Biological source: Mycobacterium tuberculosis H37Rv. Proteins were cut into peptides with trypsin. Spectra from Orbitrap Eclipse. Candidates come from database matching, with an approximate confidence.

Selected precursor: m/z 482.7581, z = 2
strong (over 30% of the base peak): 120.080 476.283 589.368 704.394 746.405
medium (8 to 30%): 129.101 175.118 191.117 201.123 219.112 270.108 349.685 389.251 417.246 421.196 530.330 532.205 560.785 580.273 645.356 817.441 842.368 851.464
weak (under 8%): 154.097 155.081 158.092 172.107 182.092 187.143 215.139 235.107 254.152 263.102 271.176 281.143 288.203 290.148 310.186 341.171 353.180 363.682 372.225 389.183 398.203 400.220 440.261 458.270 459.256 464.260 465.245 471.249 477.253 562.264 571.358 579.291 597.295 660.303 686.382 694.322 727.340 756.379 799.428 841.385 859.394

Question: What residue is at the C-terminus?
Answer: Residue: arginine (R).

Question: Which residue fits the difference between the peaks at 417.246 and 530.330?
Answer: Observed difference: 113.084. Matching residue: leucine or isoleucine (L/I). Residue mass: 113.084.

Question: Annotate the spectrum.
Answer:
175.118,y1 +R
417.246,y3 +LE
530.330,y4 +L
645.356,y5 +D
746.405,y6 +T
817.441,y7 +A
219.112,b2 +FA
158.092,y1-NH3
400.220,y3-NH3
799.428,y7-H2O
191.117,a2
471.249,internal-DLLE
120.080,imm(F)

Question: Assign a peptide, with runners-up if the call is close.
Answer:
  FATDLLER (95%)
Apparently also in the isolation window: QAKPGDFDLSTLR, charge 3, m/z 483.26; its peaks: y2 288.203, y3 389.251, y4 476.283, y5 589.368, b6 597.295, y6 704.394, y7 851.464, b8 859.394